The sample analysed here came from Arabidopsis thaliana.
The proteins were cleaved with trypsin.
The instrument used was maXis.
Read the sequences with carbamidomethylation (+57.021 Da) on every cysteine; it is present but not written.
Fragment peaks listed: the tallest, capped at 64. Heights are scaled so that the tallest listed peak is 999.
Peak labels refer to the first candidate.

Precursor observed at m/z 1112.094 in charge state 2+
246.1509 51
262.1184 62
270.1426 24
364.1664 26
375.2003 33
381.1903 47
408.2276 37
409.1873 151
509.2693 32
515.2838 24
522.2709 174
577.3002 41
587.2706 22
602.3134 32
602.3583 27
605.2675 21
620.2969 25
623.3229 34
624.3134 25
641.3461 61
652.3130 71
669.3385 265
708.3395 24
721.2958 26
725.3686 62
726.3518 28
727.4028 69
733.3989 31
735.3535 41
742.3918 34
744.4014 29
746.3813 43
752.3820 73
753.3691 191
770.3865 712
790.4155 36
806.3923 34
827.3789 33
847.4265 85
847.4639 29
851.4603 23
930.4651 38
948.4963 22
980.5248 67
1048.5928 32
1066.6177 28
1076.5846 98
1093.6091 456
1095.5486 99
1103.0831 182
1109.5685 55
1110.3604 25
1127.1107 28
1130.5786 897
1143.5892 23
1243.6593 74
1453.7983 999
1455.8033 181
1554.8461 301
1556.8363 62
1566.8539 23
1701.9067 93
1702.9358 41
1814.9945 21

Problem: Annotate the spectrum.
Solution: 375.2003 -> y3 +EAR; 746.3813 -> y7; 847.4265 -> y8 +T; 1130.5786 -> y11 +PSV; 1243.6593 -> y12 +L; 1453.7983 -> y14 +PL; 727.4028 -> y14^2; 1554.8461 -> y15 +T; 1701.9067 -> y16 +F; 851.4603 -> y16^2; 1814.9945 -> y17 +L; 262.1184 -> b2 +NF; 409.1873 -> b3 +F; 522.2709 -> b4 +L; 669.3385 -> b5 +F; 770.3865 -> b6 +T; 980.5248 -> b8 +PL; 1093.6091 -> b9 +L; 652.3130 -> b5-NH3; 752.3820 -> b6-H2O; 1076.5846 -> b9-NH3; 381.1903 -> a3; 641.3461 -> a5; 742.3918 -> a6; 1103.0831 -> prec-H2O^2; 408.2276 -> int(FFL)

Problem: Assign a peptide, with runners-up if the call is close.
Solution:
  NFFLFTPLLPSVTNGTVEAR (secure)

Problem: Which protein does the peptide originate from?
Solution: External alternative NAD(P)H-ubiquinone oxidoreductase B4, mitochondrial (NDB4, Q9SKT7), residues 96 to 115 (shared; other genes: 3).

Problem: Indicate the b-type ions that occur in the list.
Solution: b2, b3, b4, b5, b6, b8 and b9.

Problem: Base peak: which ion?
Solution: m/z 1453.7983 is labelled y14, which refers to the last 14 residues (PLLPSVTNGTVEAR), charge 1+.

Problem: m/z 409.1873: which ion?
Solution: m/z 409.1873 = b3; the first 3 residues (NFF), charge 1+.